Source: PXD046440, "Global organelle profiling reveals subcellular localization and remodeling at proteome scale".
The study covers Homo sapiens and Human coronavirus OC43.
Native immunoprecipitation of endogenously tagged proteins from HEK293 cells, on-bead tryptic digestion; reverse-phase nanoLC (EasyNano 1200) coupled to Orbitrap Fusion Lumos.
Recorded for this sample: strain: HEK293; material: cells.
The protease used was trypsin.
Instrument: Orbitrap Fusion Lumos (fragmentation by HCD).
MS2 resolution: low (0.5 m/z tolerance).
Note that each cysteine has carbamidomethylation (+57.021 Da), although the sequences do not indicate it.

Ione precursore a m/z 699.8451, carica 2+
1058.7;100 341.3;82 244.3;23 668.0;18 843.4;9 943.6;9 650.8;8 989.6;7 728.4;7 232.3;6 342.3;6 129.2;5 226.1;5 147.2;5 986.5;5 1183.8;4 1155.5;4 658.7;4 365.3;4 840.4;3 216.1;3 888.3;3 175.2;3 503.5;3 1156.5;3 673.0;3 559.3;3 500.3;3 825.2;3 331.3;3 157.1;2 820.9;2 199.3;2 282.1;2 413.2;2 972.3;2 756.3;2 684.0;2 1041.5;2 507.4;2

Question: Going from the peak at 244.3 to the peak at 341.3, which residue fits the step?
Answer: Measured gap 97.0 versus residue mass 97.1: a match to proline (P).

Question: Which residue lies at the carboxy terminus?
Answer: It is lysine (K).

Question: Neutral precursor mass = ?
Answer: It comes to 1397.676 Da, via (m/z − 1.00728) × 2.

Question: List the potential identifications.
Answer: SQDEVLRDDPPK (confidence 99%)

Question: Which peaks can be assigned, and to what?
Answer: 129.2 [y1-18], 147.2 [y1], 199.3 [b2-17], 216.1 [b2], 226.1 [y2-18], 244.3 [y2], 331.3 [b3], 341.3 [y3], 559.3 [b5], 943.6 [b8], 1041.5 [b9-17], 1058.7 [b9], 1155.5 [b10], 1156.5 [b10 isotope], 1183.8 [y10]

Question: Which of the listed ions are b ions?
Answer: b2, b3, b5, b8, b9 and b10.

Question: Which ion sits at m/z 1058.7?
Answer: The peak at m/z 1058.7 comes from b9, that is, the first 9 residues (SQDEVLRDD), charge 1+.

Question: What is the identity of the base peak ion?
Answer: That's b9 at m/z 1058.7, in other words the first 9 residues (SQDEVLRDD), charge 1+.

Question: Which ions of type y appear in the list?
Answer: y1, y2, y3 and y10.